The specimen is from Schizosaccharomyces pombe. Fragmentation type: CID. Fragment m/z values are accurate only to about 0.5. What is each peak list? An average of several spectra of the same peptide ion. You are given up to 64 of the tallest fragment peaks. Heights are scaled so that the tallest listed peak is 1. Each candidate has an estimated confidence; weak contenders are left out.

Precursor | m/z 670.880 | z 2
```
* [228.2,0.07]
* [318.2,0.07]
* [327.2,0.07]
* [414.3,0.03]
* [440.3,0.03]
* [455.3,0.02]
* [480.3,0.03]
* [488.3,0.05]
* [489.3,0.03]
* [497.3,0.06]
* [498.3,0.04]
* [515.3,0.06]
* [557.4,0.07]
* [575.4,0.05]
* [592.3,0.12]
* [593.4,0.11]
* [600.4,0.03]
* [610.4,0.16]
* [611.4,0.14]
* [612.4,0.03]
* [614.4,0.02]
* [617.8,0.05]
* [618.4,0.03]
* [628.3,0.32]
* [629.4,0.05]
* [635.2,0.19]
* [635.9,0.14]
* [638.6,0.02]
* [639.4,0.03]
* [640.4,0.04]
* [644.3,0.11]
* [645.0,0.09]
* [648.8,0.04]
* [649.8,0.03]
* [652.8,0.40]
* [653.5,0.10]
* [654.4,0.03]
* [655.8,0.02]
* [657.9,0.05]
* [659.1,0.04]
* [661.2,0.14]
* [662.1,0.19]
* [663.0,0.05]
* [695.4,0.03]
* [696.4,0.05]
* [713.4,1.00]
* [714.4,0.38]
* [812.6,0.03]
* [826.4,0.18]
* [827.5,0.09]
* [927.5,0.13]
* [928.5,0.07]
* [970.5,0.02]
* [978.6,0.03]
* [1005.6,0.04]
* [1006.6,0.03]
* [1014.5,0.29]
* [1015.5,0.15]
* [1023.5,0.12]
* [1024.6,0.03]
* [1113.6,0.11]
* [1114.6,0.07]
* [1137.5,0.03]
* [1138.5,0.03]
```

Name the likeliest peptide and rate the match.
1. INVSTLPQGINGK, 99%

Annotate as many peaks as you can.
y7+ 713.4; y7+ 13C 714.4; b6+ 628.3; y10+ 1014.5; prec-H2O++ 662.1; y8+ 826.4; b6-H2O+ 610.4; y10+ 13C 1015.5; y9+ 927.5; b10+ 1023.5; y11+ 1113.6; y8+ 13C 827.5; b3+ 327.2; y9+ 13C 928.5; b2+ 228.2; y11+ 13C 1114.6; y11++ 557.4; y3+ 318.2; b5-H2O+ 497.3; b5+ 515.3; b6+ 13C 629.4; y5+ 488.3; y7-NH3+ 696.4; b10-H2O+ 1005.6; y7-H2O+ 695.4; b10+ 13C 1024.6; b11+ 1137.5; y12++ 614.4

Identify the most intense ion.
At m/z 713.4 the ion is y7+, which denotes the last 7 residues (PQGINGK), charge 1+.

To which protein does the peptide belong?
Signal recognition particle subunit SRP54 (srp54, P21565), residues 60 to 72.

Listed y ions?
y3, y5, y7, y8, y9, y10, y11 and y12.